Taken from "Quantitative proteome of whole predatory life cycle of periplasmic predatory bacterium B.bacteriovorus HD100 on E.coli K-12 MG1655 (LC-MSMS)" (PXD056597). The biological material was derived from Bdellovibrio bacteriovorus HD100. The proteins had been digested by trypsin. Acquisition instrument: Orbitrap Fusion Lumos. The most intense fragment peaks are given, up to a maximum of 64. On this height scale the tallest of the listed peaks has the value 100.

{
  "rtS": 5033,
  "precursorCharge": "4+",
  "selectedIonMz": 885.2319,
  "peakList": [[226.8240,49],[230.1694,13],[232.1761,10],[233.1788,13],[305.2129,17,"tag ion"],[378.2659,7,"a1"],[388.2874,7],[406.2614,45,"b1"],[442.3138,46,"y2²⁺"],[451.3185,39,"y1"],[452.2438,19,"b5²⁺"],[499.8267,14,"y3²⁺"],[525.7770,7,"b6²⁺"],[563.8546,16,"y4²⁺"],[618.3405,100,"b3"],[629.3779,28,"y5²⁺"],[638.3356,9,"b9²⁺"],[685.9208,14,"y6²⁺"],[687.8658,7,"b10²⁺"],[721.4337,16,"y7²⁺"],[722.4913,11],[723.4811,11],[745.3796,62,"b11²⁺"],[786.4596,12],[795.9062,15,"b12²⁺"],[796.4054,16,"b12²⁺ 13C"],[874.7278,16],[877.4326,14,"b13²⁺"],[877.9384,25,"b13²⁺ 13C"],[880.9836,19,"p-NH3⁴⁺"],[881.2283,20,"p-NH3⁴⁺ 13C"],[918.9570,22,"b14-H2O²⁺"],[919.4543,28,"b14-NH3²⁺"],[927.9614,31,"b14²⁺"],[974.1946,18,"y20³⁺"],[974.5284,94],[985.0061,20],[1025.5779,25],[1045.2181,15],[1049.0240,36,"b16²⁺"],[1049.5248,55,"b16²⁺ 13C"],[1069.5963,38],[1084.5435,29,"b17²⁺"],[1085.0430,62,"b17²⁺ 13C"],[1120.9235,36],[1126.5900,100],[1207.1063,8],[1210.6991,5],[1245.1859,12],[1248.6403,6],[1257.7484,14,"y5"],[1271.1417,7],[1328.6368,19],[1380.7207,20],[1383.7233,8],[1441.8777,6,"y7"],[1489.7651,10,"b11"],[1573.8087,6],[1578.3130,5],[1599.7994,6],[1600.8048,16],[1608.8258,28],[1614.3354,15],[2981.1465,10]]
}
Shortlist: {"(tmtpro)-TPDERFPGAVDTYTIEALMQDK(tmtpro)K(tmtpro)": 0.99}
Mods: a TMTpro tag on the N-terminus, a TMTpro tag on K22 and a TMTpro tag on K23 | Formula: C139[13C]21H256N32[15N]6O48S | Calculated mass: 3536.9007 Da | Explained intensity: 57% | Backbone bonds with an ion: 17 of 22 | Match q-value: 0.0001 | Protein match: Proline--tRNA ligase (proS, Q6MIW2) | Precursor neutral mass: 3536.898 Da | Order not fixed by the main ion series: P2-D3, E4-R5, P7-A9, I15-E16